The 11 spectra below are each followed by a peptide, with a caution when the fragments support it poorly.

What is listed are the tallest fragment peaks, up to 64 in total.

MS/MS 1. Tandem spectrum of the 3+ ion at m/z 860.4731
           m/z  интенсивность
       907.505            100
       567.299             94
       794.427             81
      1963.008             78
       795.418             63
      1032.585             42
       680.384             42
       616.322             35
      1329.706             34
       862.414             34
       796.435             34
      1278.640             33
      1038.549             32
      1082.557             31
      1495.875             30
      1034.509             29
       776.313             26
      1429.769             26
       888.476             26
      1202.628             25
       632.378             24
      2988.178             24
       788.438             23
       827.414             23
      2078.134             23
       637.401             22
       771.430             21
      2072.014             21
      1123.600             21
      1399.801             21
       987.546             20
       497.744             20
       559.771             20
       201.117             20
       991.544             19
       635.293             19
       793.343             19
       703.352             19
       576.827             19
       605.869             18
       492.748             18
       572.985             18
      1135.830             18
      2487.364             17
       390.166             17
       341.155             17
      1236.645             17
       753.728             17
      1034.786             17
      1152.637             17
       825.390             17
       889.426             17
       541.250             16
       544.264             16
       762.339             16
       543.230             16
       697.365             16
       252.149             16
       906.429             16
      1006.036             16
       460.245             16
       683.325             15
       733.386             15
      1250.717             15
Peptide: LKEDGSYQLPVVVLMLNLPHASR
Conf.: fairly confident, 90%
Ion assignments: y5 at 567.299, y6 at 680.384, y7 at 794.427, y8 at 907.505, y9 at 1038.549, b9 at 1034.509, b12 at 1329.706, b14++ at 771.430

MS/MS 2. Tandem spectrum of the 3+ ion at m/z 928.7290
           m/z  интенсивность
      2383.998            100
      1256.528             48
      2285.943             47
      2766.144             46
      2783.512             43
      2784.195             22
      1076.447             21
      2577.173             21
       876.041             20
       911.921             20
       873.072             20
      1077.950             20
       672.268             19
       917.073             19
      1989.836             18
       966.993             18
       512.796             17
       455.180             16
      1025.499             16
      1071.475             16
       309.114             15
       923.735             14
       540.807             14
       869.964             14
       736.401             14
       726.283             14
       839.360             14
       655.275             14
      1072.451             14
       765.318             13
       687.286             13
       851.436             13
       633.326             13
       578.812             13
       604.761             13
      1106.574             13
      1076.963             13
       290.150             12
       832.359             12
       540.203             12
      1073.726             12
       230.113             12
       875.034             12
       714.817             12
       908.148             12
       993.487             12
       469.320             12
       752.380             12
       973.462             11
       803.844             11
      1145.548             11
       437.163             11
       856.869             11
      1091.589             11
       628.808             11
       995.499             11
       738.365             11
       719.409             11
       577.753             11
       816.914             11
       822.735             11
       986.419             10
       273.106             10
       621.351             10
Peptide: GSQQTMYEFYVTDYGDWEHWNK
Conf.: tentative, 60%
Ion assignments: y8 at 1071.475, y13++ at 856.869, y16++ at 1076.447, y18 at 2383.998, y19++ at 1256.528, b9 at 1072.451, y15-NH3++ at 986.419

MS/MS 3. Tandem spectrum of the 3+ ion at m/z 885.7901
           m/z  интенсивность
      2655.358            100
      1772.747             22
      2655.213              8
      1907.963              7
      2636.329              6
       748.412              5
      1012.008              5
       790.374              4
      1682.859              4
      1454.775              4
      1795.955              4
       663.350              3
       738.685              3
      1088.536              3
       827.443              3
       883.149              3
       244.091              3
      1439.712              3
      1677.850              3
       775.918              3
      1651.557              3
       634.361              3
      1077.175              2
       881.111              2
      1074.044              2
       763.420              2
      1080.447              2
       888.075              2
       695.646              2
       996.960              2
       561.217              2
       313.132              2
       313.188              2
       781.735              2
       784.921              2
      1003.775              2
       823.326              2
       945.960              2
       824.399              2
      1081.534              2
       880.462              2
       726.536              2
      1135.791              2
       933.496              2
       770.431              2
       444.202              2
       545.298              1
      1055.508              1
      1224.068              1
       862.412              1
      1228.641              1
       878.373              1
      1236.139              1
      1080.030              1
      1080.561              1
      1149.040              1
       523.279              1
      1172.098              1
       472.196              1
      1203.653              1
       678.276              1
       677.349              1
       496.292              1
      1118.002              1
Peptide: LAGALAHNPNSGLHTINLAGNSLEDR
Conf.: fairly confident, 90%
Ion assignments: y7 at 790.374, y10 at 1088.536, y13 at 1439.712, y18 at 1907.963, y20++ at 1080.030, y22++ at 1172.098, y24++ at 1236.139, b4 at 313.188, b7 at 634.361, b8 at 748.412, b14++ at 677.349, b15 at 1454.775, b19++ at 933.496, y18-NH3++ at 945.960, b9-H2O at 827.443, b16-NH3++ at 775.918, precursor at 2655.358

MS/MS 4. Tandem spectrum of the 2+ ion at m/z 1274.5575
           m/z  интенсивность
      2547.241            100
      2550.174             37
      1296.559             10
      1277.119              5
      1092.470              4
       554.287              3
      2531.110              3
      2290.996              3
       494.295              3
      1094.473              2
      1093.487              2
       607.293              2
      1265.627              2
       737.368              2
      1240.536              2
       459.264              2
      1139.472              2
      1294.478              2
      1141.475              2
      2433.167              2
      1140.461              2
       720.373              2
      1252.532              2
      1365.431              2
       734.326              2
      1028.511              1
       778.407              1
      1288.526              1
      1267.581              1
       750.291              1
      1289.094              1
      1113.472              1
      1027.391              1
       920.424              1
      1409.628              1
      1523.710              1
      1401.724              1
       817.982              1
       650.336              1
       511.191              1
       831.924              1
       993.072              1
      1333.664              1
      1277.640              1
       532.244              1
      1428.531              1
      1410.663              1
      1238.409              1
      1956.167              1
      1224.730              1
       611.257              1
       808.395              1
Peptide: AWSYMEEEILGFGDSVC(+57.02)DNLGR
Conf.: fairly confident, 90%
Ion assignments: y4 at 459.264, y6 at 734.326, y8 at 920.424, y10 at 1092.470, y12 at 1296.559, y13 at 1409.628, y20 at 2290.996, b9 at 1139.472, b10 at 1252.532, y11-H2O++ at 611.257, y19-H2O++ at 1093.487, b6-H2O at 750.291

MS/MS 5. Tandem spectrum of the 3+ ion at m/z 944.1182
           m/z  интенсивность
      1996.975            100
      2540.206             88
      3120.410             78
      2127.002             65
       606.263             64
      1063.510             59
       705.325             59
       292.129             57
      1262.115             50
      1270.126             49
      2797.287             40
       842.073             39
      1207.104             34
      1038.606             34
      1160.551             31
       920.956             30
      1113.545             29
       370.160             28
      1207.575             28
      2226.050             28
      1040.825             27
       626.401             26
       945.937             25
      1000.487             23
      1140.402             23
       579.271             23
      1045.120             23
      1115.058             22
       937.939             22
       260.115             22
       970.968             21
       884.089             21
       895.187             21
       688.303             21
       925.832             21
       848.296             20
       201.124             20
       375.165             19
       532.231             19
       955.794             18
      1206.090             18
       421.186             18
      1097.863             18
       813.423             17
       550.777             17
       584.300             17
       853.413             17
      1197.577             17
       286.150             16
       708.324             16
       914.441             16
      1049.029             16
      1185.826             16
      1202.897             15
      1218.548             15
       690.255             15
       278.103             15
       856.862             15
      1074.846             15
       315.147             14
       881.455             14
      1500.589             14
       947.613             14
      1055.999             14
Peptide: YQQWVEGVDQDC(+57.02)HFNLGQPLIQR
Conf.: fairly confident, 90%
Ion assignments: y5 at 626.401, y9 at 1038.606, y15++ at 920.956, y17 at 1996.975, y18++ at 1063.510, y20++ at 1206.090, y21++ at 1270.126, b2 at 292.129, b4 at 606.263, b5 at 705.325, y2-NH3 at 286.150, y20-NH3++ at 1197.577, b5-NH3 at 688.303

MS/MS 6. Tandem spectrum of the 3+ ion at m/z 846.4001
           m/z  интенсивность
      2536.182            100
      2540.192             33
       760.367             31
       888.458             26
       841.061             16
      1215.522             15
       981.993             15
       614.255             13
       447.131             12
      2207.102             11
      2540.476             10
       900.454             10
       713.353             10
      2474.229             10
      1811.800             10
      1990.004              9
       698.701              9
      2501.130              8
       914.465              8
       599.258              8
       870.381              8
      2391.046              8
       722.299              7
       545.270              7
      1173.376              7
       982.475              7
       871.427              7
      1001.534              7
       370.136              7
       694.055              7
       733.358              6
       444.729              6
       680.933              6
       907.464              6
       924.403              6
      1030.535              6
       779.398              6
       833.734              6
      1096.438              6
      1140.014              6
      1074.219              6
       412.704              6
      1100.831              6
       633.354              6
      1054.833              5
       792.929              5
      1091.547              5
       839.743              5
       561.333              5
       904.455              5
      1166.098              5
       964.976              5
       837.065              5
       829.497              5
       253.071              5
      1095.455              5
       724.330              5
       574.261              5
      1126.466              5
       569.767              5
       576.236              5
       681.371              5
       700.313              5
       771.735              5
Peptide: SDEDKYLEDFFFIKPEC(+57.02)NIK
Conf.: fairly confident, 90%
Ion assignments: y6 at 760.367, y7 at 888.458, y7++ at 444.729, y8 at 1001.534, y12++ at 779.398, y14++ at 900.454, y15++ at 981.993, b4 at 447.131, b9 at 1095.455, b19 at 2391.046, y7-NH3 at 871.427, y11-NH3++ at 713.353, internal PEC(+57.02)NI at 614.255

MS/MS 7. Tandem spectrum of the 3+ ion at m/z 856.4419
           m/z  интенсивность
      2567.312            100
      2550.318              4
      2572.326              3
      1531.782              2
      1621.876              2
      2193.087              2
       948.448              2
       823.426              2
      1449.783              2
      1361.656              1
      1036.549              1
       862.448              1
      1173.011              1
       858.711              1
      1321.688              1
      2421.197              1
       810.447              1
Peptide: RIGNNFMDGLKDGIILC(+57.02)EFINK
Conf.: fairly confident, 90%
Ion assignments: y8 at 1036.549, y11 at 1321.688, y12 at 1449.783, y14++ at 810.447, b8 at 948.448, b12 at 1361.656, b14 at 1531.782, b21 at 2421.197, precursor at 2567.312

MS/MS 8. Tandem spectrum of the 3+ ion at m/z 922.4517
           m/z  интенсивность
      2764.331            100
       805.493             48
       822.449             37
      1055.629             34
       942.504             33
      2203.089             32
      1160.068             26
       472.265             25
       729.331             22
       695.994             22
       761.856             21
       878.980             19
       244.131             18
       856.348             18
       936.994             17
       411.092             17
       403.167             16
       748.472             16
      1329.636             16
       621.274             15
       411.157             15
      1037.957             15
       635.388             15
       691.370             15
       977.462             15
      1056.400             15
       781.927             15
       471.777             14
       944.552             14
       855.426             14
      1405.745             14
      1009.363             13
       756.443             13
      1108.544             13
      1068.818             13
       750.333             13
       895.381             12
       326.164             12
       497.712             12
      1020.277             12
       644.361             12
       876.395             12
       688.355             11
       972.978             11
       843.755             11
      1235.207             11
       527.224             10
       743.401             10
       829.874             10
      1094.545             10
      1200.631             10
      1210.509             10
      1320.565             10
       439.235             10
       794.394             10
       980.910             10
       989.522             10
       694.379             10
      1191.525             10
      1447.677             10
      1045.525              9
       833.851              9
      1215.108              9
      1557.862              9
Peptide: GFDKDNDGC(+57.02)ISVSEWIHGLSLFLR
Conf.: fairly confident, 90%
Ion assignments: y5 at 635.388, y6 at 748.472, y7 at 805.493, y8++ at 471.777, y9 at 1055.629, y14++ at 822.449, y15++ at 878.980, y19 at 2203.089, b9 at 1009.363, b17++ at 980.910, y21-NH3++ at 1215.108

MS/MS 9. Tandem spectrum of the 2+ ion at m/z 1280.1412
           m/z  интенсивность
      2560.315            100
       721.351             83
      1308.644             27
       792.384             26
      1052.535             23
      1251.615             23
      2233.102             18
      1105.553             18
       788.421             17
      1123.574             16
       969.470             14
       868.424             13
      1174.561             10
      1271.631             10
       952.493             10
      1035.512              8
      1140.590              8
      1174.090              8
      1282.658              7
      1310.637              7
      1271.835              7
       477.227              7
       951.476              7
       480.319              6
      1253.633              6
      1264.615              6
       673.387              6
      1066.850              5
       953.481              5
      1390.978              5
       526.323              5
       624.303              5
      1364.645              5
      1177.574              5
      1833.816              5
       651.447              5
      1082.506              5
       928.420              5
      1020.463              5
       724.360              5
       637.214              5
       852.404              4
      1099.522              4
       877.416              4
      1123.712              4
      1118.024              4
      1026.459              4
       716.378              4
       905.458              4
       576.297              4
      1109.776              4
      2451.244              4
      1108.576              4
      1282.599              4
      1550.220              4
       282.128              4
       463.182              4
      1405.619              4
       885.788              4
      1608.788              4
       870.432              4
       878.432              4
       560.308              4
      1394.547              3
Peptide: VILAEFDYTAQPLETFPFDQSK
Conf.: confident, 99%
Ion assignments: y4 at 477.227, y5 at 624.303, y6 at 721.351, y7 at 868.424, y8 at 969.470, y11 at 1308.644, y14 at 1608.788, b5 at 526.323, b6 at 673.387, b7 at 788.421, b8 at 951.476, b9 at 1052.535, b10 at 1123.574, b11 at 1251.615, y15-H2O++ at 877.416, b10-H2O at 1105.553, precursor-NH3++ at 1271.631, internal AEFD at 463.182

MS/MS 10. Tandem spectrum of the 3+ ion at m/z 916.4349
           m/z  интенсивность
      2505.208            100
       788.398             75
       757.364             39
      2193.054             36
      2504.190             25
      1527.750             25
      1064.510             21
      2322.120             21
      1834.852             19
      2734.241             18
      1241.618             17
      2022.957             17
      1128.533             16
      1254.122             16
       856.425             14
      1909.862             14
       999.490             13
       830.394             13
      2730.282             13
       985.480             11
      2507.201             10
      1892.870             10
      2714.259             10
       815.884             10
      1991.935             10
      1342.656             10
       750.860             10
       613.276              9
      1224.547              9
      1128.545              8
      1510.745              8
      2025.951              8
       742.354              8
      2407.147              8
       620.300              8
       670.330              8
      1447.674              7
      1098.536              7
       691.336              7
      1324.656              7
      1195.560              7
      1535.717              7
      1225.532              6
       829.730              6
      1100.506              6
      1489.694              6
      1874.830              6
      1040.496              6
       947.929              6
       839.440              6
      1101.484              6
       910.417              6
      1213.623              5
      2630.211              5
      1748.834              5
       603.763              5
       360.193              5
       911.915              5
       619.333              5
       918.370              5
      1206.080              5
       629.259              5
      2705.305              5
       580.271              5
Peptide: ENPSQGLISHVGNGGSIDEVSFYANR
Conf.: fairly confident, 90%
Ion assignments: y3 at 360.193, y5 at 670.330, y6 at 757.364, y7 at 856.425, y8 at 985.480, y9 at 1100.506, y23 at 2407.147, y24 at 2504.190, b8 at 839.440, b15 at 1447.674, y10-H2O at 1195.560, b17-NH3++ at 815.884, b19-NH3 at 1874.830

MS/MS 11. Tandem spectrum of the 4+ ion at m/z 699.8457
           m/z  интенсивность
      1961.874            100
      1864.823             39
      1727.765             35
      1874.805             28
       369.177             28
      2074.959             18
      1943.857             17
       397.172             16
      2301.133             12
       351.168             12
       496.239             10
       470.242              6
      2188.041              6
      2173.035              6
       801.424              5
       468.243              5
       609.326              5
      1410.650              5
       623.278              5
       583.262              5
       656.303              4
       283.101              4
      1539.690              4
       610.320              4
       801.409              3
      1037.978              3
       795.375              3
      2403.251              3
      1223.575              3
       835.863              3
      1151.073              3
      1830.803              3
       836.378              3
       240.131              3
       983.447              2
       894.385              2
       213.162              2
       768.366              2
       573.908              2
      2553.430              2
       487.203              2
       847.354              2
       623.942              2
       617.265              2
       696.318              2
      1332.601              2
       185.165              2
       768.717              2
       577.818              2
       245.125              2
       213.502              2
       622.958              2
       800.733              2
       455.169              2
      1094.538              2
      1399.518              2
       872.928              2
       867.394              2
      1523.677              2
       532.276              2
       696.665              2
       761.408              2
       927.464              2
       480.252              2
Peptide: LGPNGGLLYC(+57.02)MEYLEANLDWLRAK
Conf.: tentative, 60%
Ion assignments: y16 at 2074.959, y16++ at 1037.978, y17 at 2188.041, y17++ at 1094.538, y18 at 2301.133, y18++ at 1151.073, b6 at 496.239, b7 at 609.326

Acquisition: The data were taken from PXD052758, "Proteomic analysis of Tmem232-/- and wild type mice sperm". Sample source (organism): Mus musculus. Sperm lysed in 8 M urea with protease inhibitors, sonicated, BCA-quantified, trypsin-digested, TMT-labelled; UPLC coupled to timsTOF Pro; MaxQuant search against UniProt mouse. Proteolytic enzyme: trypsin. MS used: timsTOF Pro. Fragment m/z values are singly charged equivalents where a charge could be assigned, and as recorded otherwise.